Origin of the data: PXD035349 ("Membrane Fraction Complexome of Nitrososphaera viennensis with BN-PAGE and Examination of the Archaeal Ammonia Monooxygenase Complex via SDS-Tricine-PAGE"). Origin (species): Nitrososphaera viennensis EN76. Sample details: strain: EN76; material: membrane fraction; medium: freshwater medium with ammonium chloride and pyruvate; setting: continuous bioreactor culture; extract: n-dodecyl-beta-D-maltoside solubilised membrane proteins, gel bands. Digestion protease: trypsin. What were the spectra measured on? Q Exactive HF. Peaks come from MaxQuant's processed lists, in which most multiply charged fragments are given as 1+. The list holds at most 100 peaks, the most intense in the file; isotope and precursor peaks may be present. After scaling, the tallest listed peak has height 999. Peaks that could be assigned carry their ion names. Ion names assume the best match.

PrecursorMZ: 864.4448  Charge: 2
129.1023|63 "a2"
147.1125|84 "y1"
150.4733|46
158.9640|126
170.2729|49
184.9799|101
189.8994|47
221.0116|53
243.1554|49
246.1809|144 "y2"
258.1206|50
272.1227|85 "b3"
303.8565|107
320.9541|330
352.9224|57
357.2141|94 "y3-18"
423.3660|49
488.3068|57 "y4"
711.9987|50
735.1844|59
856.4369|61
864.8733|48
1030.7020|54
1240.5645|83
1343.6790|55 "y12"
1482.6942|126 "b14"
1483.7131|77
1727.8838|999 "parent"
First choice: VGDLANTIFGTEIEVK with a sodium ion in place of a proton (+21.982 Da); the site is not settled
Posterior probability: 0.40